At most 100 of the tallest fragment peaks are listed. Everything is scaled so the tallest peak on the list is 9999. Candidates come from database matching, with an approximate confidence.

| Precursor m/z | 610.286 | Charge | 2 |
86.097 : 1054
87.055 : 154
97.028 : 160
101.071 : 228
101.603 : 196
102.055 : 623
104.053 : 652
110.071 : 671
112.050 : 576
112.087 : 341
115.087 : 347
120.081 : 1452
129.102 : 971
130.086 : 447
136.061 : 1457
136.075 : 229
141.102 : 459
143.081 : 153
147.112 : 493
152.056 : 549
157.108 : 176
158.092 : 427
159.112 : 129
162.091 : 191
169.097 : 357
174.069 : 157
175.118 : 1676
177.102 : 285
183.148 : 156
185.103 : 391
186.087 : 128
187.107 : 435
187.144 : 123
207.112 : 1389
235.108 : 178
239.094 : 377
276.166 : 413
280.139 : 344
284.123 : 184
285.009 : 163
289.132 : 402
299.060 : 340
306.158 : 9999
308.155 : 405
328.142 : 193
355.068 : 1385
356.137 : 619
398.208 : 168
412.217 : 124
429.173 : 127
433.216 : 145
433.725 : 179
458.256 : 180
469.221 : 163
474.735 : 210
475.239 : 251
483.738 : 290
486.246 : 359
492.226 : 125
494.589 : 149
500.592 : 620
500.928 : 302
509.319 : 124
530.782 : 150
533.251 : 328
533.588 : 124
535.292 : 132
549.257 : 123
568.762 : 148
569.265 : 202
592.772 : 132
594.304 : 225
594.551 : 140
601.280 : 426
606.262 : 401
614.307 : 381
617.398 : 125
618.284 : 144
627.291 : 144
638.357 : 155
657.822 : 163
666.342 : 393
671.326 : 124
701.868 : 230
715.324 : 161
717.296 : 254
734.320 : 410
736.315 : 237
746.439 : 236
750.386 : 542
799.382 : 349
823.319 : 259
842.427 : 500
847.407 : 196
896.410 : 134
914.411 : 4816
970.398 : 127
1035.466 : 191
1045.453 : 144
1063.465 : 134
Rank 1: (fo)-RGMIQGQDMR
Est. probability: 75%
Neutral mass: 1218.557 Da
Ion assignments:
306.158,y2
914.411,b8
175.118,y1
86.097,immonium L/I
104.053,immonium M
356.137,b3-NH3
158.092,y1-NH3
601.280,precursor-H2O^2+
734.320,y6
289.132,y2-NH3
606.262,y5
185.103,b1
614.307,b5
486.246,b4
799.382,b7
112.087,immonium R-NH3
717.296,y6-NH3
101.071,immonium Q
847.407,y7
1035.466,y9
157.108,a1
469.221,b4-NH3
1045.453,b9
896.410,b8-H2O
186.087,internal QG
429.173,internal QGQD
671.326,b6

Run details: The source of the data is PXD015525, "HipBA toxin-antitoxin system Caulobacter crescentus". This sample is of Caulobacter vibrioides NA1000 origin. Cells lysed by pressure disruption, TCA/acetone protein precipitation, Lys-C/trypsin digestion, SCX fractionation, Fe-IMAC phosphopeptide enrichment; nano-LC C18 reversed phase, Q Exactive data-dependent MS/MS, positive mode. The sample: strain: NA1000; material: cells; genotype: wild type; time: exponential phase; medium: PYE; extract: SCX fraction, IMAC phosphopeptide enrichment. Proteolysis: trypsin. Instrument and fragmentation method: Q Exactive, HCD.